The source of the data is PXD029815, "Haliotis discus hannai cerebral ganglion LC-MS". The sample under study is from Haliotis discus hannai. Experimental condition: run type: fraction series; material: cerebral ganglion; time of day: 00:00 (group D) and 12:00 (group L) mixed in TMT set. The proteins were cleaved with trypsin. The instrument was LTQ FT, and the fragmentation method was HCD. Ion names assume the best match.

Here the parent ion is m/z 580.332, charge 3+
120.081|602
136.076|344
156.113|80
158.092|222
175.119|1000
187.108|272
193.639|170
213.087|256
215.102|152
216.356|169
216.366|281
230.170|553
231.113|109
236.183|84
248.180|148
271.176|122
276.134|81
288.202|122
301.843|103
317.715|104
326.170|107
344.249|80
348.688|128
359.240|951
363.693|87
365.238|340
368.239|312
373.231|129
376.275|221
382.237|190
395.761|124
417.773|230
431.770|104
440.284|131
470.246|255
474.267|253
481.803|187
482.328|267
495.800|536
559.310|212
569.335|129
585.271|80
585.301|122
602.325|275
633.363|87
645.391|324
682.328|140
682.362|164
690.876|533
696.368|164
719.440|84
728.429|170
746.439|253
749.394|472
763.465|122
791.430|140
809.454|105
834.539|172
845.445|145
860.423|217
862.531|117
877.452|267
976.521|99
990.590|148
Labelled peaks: 120.081 imm F | 136.076 imm Y | 158.092 y1-NH3 | 175.119 y1 | 193.639 b1 2+ | 230.170 whole tag | 271.176 y2-NH3 | 276.134 QF internal | 288.202 y2 | 359.240 y3 | 373.231 b4-H2O 2+ | 382.237 b4 2+ | 431.770 b5 2+ | 474.267 y4 | 482.328 b2-NH3 | 495.800 b6 2+ | 569.335 b7 2+ | 585.301 y5-NH3 | 602.325 y5 | 633.363 b8 2+ | 645.391 b3-NH3 | 682.362 b9-NH3 2+ | 690.876 b9 2+ | 746.439 b4-NH3 | 749.394 y6 | 763.465 b4 | 834.539 a5 | 860.423 y7-NH3 | 862.531 b5 | 877.452 y7 | 976.521 y8 | 990.590 b6
Peptide matches:
1) [TMT6plex]-RLYTVQFQDALR, firm, 99%
Molecular formula: C76[13C]4H128N21[15N]O21
Theoretical neutral mass: 1737.9729 Da
Matched intensity: 64%
Cleavages seen: 9 of 11
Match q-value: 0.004
Neutral mass: 1737.974 Da
Peptide ends: one end was not made by the enzyme